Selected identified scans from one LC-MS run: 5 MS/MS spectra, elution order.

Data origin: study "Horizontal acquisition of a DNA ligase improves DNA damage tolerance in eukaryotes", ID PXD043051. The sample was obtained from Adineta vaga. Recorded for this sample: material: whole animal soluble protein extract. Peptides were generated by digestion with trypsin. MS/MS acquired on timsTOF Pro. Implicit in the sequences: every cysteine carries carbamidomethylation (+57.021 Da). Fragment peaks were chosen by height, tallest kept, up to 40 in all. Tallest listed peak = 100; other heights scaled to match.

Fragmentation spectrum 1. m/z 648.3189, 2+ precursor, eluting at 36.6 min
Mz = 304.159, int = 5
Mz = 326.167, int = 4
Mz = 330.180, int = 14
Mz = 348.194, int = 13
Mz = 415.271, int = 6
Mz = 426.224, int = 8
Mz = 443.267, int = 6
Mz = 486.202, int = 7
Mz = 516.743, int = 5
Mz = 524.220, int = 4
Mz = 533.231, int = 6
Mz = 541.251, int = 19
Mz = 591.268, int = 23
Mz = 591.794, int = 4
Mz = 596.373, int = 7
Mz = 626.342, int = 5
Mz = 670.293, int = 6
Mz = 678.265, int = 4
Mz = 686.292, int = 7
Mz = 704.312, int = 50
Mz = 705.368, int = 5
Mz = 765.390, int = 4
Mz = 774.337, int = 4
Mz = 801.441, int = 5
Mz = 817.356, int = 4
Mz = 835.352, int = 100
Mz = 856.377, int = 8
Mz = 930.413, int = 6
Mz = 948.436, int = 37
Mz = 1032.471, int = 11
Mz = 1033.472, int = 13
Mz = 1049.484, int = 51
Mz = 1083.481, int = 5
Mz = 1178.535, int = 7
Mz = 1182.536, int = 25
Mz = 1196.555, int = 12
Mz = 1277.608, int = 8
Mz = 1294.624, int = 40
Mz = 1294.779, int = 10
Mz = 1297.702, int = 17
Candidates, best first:
1) VFTIMYDNHR (confidence 0.99)
Share of listed intensity explained: 56%; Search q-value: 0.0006
Peak identities: [(330.180, "b3-H2O"), (348.194, "b3"), (426.224, "y3"), (443.267, "b4-H2O"), (524.220, "y4-NH3"), (541.251, "y4"), (704.312, "y5"), (835.352, "y6"), (948.436, "y7"), (1049.484, "y8"), (1178.535, "y9-H2O"), (1196.555, "y9")]

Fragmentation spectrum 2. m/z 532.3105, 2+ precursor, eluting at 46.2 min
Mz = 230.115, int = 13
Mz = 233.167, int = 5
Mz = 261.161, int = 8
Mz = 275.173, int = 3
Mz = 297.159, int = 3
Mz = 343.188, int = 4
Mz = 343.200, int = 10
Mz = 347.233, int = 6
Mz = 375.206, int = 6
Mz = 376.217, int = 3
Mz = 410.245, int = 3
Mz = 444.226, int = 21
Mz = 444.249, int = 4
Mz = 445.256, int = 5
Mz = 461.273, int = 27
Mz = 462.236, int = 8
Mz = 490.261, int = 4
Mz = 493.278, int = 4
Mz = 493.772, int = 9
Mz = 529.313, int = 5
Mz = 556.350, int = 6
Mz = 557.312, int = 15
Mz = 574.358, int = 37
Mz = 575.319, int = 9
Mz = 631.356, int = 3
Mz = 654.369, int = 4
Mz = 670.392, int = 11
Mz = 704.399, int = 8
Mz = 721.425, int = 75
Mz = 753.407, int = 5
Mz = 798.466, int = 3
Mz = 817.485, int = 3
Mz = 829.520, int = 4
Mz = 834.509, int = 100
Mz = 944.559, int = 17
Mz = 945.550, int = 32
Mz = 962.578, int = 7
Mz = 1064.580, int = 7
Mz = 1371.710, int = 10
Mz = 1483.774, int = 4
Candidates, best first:
1) TQLFINSIK (confidence 0.99)
Share of listed intensity explained: 73%; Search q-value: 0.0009
Peak identities: [(230.115, "b2"), (233.167, "internal-LF-CO"), (261.161, "internal-LF"), (343.200, "b3"), (347.233, "y3"), (375.206, "internal-FIN"), (444.249, "y4-NH3"), (461.273, "y4"), (462.236, "internal-FINS"), (490.261, "b4"), (556.350, "y5-H2O"), (574.358, "y5"), (704.399, "y6-NH3"), (721.425, "y6"), (817.485, "y7-NH3"), (834.509, "y7"), (944.559, "y8-H2O"), (945.550, "y8-NH3"), (962.578, "y8")]

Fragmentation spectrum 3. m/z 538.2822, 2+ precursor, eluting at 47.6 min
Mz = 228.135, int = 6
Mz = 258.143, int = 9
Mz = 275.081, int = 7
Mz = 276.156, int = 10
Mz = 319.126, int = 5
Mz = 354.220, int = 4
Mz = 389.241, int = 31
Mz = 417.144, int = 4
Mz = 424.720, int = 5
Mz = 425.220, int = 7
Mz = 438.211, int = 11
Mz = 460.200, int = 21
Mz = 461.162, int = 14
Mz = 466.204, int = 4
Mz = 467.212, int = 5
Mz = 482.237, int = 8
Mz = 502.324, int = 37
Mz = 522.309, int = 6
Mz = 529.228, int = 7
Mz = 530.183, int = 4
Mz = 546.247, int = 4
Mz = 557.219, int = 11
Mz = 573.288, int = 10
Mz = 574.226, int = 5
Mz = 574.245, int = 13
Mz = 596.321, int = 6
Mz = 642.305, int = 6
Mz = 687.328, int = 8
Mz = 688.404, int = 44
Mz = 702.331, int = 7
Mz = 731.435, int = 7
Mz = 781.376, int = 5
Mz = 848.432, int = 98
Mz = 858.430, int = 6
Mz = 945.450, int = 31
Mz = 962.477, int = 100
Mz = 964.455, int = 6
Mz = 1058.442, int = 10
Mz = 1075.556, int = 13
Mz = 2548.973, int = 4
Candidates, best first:
1) INCWLLEK (confidence 0.99)
Share of listed intensity explained: 79%; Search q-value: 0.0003
Peak identities: [(228.135, "b2"), (258.143, "y2-H2O"), (275.081, "internal-NC"), (276.156, "y2"), (389.241, "y3"), (424.720, "y6++"), (460.200, "internal-CWL"), (461.162, "internal-NCW"), (502.324, "y4"), (546.247, "a4"), (557.219, "b4-NH3"), (573.288, "internal-CWLL"), (574.245, "b4"), (687.328, "b5"), (688.404, "y5"), (848.432, "y6"), (945.450, "y7-NH3"), (962.477, "y7"), (1075.556, "precursor")]

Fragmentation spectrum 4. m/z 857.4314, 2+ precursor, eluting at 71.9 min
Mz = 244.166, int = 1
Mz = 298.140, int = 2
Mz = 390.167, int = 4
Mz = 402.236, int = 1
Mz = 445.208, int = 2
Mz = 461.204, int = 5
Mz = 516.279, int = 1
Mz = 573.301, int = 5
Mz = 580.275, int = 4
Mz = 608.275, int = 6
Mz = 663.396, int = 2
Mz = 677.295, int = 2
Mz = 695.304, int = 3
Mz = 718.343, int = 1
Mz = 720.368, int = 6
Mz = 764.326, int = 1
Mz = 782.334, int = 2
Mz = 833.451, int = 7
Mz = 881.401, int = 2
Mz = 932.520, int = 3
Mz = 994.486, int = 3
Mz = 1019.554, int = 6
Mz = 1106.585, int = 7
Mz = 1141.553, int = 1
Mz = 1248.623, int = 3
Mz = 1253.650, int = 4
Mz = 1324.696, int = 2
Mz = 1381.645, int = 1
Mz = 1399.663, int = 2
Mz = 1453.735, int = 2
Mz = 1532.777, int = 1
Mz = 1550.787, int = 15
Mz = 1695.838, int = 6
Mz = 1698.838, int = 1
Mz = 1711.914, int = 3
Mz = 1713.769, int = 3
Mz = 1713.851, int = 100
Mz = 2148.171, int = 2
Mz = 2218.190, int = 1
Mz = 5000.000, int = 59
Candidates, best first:
1) YPEAFSSVLFGNSAPK (confidence 0.99)
Share of listed intensity explained: 71%; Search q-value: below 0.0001
Peak identities: [(244.166, "y2"), (298.140, "internal-PEA"), (390.167, "b3"), (402.236, "y4"), (445.208, "internal-PEAF"), (461.204, "b4"), (516.279, "y5"), (573.301, "y6"), (580.275, "a5"), (608.275, "b5"), (677.295, "b6-H2O"), (695.304, "b6"), (720.368, "y7"), (764.326, "b7-H2O"), (782.334, "b7"), (833.451, "y8"), (881.401, "b8"), (932.520, "y9"), (994.486, "b9"), (1019.554, "y10"), (1106.585, "y11"), (1141.553, "b10"), (1253.650, "y12"), (1324.696, "y13"), (1381.645, "b13-H2O"), (1399.663, "b13"), (1453.735, "y14"), (1532.777, "y15-H2O"), (1550.787, "y15"), (1713.851, "precursor")]

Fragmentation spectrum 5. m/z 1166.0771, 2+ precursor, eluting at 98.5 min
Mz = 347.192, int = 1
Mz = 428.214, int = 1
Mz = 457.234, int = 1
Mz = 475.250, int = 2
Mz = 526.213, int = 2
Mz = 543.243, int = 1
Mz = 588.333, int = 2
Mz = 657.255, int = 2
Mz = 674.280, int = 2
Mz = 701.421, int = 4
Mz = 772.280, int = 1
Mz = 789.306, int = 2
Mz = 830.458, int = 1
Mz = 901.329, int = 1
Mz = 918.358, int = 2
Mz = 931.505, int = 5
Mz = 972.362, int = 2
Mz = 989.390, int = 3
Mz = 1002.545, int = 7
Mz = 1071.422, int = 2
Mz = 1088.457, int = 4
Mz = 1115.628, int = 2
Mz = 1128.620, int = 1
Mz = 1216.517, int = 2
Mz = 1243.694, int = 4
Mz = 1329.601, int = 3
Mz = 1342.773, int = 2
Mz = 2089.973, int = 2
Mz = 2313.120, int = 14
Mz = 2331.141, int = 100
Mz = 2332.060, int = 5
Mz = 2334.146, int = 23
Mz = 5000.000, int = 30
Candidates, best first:
1) QIADDM(ox)DEAVQVAVELIQAEK (confidence 0.90)
Share of listed intensity explained: 50%; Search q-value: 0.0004
Peak identities: [(347.192, "y3"), (428.214, "b4"), (457.234, "y4-H2O"), (475.250, "y4"), (526.213, "b5-NH3"), (543.243, "b5"), (588.333, "y5"), (701.421, "y6"), (830.458, "y7"), (2089.973, "y19"), (2331.141, "precursor")]